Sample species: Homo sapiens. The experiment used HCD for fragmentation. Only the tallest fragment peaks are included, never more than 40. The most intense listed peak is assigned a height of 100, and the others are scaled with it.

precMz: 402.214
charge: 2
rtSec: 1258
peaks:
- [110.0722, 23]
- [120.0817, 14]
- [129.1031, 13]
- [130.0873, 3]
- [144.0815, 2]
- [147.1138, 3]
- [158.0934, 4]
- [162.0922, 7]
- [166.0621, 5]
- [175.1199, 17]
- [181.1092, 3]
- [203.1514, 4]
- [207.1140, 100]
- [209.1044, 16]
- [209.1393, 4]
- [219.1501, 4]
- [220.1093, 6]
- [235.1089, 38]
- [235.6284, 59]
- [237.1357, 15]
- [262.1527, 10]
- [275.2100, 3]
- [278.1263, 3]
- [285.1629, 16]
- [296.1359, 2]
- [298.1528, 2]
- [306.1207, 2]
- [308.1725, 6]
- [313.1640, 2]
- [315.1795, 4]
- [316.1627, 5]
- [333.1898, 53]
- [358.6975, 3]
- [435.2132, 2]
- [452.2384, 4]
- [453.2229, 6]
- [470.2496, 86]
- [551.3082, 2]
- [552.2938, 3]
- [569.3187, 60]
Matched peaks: 110.0722 = imm H | 120.0817 = imm F | 158.0934 = y1-NH3 | 175.1199 = y1 | 181.1092 = internal-HA-CO | 207.1140 = a2 | 209.1044 = internal-HA | 209.1393 = internal-VH-CO | 235.1089 = b2 | 235.6284 = y4++ | 237.1357 = internal-VH | 262.1527 = y2 | 278.1263 = internal-HAS-H2O | 285.1629 = y5++ | 296.1359 = internal-HAS | 308.1725 = internal-VHA | 315.1795 = y3-H2O | 333.1898 = y3 | 358.6975 = y6++ | 452.2384 = y4-H2O | 453.2229 = b4-H2O | 470.2496 = y4 | 551.3082 = y5-H2O | 552.2938 = y5-NH3 | 569.3187 = y5
Plausible peptides:
#1 SFVHASR	very high, 99%
Mods: none
Calculated mass: 802.4086 Da
Share of listed intensity explained: 90%
Backbone bonds with an ion: 6 of 6
Order not fixed by the main ion series: none